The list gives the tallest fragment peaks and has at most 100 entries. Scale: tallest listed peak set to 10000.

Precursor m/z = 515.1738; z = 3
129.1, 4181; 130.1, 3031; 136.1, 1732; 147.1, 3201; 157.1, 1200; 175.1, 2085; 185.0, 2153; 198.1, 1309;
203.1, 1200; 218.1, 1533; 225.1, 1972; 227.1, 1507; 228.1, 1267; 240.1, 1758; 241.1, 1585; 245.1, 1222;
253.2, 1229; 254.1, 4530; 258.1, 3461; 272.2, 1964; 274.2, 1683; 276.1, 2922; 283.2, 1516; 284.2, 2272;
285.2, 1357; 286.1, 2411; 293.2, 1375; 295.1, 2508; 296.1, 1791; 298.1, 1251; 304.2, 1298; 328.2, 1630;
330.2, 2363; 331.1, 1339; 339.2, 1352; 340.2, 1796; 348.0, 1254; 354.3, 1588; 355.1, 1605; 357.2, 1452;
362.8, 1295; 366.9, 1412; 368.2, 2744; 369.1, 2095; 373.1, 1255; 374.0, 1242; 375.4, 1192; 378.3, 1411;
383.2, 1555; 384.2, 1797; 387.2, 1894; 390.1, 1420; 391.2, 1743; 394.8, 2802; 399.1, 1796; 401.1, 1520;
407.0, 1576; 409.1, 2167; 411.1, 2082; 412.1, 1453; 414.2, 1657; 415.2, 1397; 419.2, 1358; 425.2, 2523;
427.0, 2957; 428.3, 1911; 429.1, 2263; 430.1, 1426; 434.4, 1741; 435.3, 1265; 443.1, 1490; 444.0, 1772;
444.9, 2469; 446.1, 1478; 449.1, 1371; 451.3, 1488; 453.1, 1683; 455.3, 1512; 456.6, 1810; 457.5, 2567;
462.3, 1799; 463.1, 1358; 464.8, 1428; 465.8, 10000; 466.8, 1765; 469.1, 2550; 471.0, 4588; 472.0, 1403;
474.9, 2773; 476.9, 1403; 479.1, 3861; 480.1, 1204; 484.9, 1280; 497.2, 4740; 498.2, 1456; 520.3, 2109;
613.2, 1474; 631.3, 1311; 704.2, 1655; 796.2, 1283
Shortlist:
1) DDSHSAEDS(+79.97)EDEK | 70%
2) DDSHS(+79.97)AEDSEDEK | 25%
Taxon: Mus musculus; Precursor neutral mass: 1542.500 Da
Marked peaks under the best match: 129.1 is y1-H2O+; 147.1 is y1+; 276.1 is y2+; 391.2 is y3+; 455.3 is b4+; 465.8 is y7++; 520.3 is y4+; 613.2 is b6+

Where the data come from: Source organism: Mus musculus. The sample: material: endothelial cells; extract: phosphopeptide enrichment, Fe-NTA. Run on Orbitrap Fusion Lumos. Expect fragment mass errors of up to 0.5 m/z.